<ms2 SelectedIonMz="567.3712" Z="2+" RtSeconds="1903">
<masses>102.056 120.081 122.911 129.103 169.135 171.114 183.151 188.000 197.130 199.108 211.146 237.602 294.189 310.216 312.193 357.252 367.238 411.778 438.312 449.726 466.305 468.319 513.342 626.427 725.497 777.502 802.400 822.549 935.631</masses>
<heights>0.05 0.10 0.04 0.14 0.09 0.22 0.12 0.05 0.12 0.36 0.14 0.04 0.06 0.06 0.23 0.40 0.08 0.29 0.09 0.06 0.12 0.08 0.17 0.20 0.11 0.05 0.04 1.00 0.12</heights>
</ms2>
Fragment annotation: y3 +PIK = 357.252, y5 +GV = 513.342, y6 +I = 626.427, y7 +V = 725.497, y8 +P = 822.549, y8^2 = 411.778, y9 +L = 935.631, y9^2 = 468.319, b2 +TP = 199.108, b3 +L = 312.193, y1-18 = 129.103, y4-18 = 438.312, a2 = 171.114, internal PV-28 = 169.135, internal PL-28 = 183.151, internal PV = 197.130, internal PL = 211.146, internal LPV = 310.216, internal PVIG = 367.238, internal PVIGV = 466.305
Peptide: TPLPVIGVPIK
Assignment confidence: high
Calculated monoisotopic mass: 1132.7220 Da
Mass error: +5.2 ppm
Explained intensity: 90%
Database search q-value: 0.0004
Measured neutral mass: 1132.728 Da
Termini: one end was not made by the enzyme
Order not shown by the fragments: T1-P2, G7-V8, P9-K11

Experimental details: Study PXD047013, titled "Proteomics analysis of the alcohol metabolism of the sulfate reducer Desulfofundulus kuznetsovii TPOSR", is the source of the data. The sample was obtained from Desulfofundulus sp. TPOSR. Experimental condition: strain: TPOSR (DSM 110707); genome: GCF_011393055.1; material: cells; time: mid-exponential phase. The peptides result from digestion with trypsin. MS instrument: Orbitrap Exploris 480 | fragmentation: HCD.